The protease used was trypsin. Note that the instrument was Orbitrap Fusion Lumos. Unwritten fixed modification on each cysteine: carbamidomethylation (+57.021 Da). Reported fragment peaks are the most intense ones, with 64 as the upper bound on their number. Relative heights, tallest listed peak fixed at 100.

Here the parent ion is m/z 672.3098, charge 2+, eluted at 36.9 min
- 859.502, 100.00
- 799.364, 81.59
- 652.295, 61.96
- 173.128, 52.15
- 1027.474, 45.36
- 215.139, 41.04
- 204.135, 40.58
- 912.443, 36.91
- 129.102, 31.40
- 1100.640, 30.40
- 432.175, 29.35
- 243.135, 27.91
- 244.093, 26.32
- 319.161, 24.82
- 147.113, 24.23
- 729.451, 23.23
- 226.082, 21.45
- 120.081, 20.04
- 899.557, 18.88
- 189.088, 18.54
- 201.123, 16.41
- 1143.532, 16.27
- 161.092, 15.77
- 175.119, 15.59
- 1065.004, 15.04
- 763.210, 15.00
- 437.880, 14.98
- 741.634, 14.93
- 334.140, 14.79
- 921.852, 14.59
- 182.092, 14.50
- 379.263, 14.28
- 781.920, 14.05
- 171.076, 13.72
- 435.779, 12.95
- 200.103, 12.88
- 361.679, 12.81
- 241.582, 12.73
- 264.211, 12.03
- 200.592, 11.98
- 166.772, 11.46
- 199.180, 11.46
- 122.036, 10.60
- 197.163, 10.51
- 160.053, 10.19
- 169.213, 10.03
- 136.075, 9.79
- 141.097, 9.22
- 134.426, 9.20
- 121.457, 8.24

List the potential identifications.
STQDIFGEFDGK
Match confidence: 0.99

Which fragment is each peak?
  120.08 imm. F
  129.10 y1-H2O
  147.11 y1
  161.09 a2
  171.08 b2-H2O
  189.09 b2
  204.14 y2
  319.16 y3
  334.14 internal FGE
  432.18 b4
  652.30 y6
  799.36 y7
  912.44 y8
  1027.47 y9

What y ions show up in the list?
y1, y2, y3, y6, y7, y8 and y9.